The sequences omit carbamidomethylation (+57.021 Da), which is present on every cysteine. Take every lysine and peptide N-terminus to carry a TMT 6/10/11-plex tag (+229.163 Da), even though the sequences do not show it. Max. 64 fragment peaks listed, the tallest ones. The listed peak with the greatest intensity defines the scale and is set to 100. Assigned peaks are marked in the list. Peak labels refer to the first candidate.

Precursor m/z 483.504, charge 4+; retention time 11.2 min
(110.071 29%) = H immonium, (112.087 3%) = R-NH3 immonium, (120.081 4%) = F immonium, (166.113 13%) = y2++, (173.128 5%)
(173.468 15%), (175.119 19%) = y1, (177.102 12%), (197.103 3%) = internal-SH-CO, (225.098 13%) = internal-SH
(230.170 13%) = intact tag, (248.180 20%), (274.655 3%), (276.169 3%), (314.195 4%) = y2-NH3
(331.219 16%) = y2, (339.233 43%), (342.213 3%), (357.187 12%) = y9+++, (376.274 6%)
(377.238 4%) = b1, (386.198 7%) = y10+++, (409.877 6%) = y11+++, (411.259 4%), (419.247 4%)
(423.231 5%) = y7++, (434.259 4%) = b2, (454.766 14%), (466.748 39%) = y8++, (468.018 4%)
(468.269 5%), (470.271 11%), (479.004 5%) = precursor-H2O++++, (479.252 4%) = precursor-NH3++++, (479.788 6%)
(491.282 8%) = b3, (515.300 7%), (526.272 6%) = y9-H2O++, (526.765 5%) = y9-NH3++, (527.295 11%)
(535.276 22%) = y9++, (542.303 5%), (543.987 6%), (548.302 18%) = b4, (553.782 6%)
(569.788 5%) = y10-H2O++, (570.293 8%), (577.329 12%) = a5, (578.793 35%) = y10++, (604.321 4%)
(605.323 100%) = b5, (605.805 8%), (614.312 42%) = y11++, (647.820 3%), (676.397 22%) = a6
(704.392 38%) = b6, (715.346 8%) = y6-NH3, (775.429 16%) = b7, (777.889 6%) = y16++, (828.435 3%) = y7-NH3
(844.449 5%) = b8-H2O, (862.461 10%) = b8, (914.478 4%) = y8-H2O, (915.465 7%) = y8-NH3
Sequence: FGGGGVASHSITNADRR
Assignment confidence: firm, 99%
Alternative assignments: none
Modifications: only the fixed ones
Neutral mass: 1929.987 Da

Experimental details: The biological source of the sample is Thermochaetoides thermophila. The sample: strain: CGMCC 3.17990; material: mycelium; medium: CCM medium; time: 3 days growth; temperature: 30, 50 and 55 °C mixed in one TMT set; fraction: 4. Peptides were generated by digestion with trypsin. The spectra come from Q Exactive Plus, and fragmentation was by HCD.